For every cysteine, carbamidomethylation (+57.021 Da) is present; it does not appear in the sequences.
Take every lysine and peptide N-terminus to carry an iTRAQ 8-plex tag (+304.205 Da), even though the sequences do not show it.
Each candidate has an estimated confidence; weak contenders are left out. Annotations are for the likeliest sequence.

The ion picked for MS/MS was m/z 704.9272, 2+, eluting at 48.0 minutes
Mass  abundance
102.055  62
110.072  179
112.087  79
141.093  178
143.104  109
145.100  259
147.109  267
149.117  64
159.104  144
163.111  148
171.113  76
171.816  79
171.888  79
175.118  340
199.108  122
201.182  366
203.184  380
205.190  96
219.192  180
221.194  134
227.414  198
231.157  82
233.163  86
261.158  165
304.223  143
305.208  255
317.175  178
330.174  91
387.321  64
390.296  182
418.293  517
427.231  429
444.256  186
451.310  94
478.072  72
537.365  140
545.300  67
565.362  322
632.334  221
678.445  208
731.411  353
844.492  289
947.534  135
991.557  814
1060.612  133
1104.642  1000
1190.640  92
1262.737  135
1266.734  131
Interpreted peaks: [(175.118, "y1"), (444.256, "y4"), (545.300, "y5"), (632.334, "y6"), (731.411, "y7"), (844.492, "y8"), (991.557, "y9"), (418.293, "b1"), (565.362, "b2"), (678.445, "b3"), (330.174, "y3-NH3"), (427.231, "y4-NH3"), (390.296, "a1"), (537.365, "a2"), (171.113, "int. TP-CO"), (199.108, "int. TP"), (233.163, "int. FI-CO"), (261.158, "int. FI"), (112.087, "imm R-NH3")]
Top hit: LFIVSTPTAR
Est. probability: 0.99
Modifications: only the fixed ones; Precursor error: +0.4 ppm; Intensity explained: 46%; Backbone bonds with an ion: 7 of 9; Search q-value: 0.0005; Taxon: Capra hircus; Precursor neutral mass: 1407.840 Da; Stretches of unproven order: P7-A9

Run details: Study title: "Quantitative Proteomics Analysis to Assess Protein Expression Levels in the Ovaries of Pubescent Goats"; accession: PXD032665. The material is from Capra hircus. Recorded for this sample: strain: Anhui white goat; material: ovary; itraq mix: prepubertal and pubertal ovaries. The digesting enzyme was trypsin. Instrument | Q Exactive HF.